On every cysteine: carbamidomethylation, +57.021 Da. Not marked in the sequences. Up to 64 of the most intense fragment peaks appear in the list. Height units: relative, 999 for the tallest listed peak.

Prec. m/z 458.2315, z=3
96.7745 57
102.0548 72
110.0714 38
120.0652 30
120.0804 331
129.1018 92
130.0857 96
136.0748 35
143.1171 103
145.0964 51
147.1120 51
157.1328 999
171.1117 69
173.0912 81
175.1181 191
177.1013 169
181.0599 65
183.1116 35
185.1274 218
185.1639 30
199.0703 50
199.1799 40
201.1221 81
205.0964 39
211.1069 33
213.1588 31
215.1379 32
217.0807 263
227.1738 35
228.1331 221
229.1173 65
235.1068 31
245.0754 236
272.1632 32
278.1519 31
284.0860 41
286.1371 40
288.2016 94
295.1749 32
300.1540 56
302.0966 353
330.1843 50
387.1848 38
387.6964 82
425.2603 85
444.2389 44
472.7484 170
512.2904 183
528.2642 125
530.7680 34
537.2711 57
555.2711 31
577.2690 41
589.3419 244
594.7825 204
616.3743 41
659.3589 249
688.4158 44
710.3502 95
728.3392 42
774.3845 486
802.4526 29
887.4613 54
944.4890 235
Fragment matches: y1 +R 175.1181, y2 +L 288.2016, y3 +H 425.2603, y4 +S 512.2904, y5 +F 659.3589, y5^2 330.1843, y6 +D 774.3845, y6^2 387.6964, y7 +L 887.4613, y7^2 444.2389, y8 +G 944.4890, y8^2 472.7484, y9^2 +E 537.2711, y10^2 +D 594.7825, b2 +AI 185.1274, b3 +D 300.1540, y9-18^2 528.2642, a2 157.1328, internal GL-28 143.1171, internal GL 171.1117, internal ID-28 201.1221, internal DE-28 217.0807, internal ID 229.1173, internal FS 235.1068, internal DE 245.0754, internal DEG-18 284.0860, internal GLD 286.1371, internal DEG 302.0966, Imm-E 102.0548, Imm-H 110.0714, Imm-F 120.0804
Top candidate: AIDEGLDFSHLR (low) or ALDEGLDFSHLR (low)
Observed mass: 1371.673 Da

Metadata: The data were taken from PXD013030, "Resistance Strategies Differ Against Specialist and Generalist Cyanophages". Sample details: organism: Synechococcus; treatment: cyanophage infection. Protease for the digest: trypsin. Mass spectrometer Q Exactive, fragmentation HCD.